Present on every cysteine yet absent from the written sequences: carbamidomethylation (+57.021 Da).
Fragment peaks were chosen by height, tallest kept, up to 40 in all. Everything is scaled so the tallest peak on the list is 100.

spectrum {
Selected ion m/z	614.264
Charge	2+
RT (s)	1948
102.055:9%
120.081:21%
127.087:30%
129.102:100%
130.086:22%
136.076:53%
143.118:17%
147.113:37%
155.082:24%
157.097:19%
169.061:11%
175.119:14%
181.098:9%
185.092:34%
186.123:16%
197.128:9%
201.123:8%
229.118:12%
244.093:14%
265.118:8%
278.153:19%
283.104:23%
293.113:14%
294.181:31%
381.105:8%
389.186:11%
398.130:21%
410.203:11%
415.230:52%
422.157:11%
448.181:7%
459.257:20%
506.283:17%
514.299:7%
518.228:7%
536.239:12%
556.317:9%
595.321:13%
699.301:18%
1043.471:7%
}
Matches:
- EGNDLYEEMK, very likely
Intensity explained: 45% | Bonds covered: 4 of 9 | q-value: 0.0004 | Protein match: ATP synthase subunit beta, chloroplastic (atpB, A0T0D2) | Position in protein: 192-201 | Neutral mass: 1226.513 Da
What each peak is: y1-H2O (129.10), immonium Y (136.08), y1 (147.11), b3-H2O (283.10), y1-NH3 (130.09), b4-H2O (398.13), y2 (278.15), y5 (699.30), y4 (536.24), b2-H2O (169.06), y3-H2O (389.19), internal YEE (422.16), a1 (102.06), y4-H2O (518.23)

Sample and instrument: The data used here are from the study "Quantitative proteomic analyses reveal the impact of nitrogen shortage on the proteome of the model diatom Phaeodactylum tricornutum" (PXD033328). The analysed material came from Phaeodactylum tricornutum. Recorded for this sample: strain: Pt1 CCMP2561; material: cells; time: 7 days. The protease used was trypsin. Instrument: Q Exactive HF (fragmentation by HCD).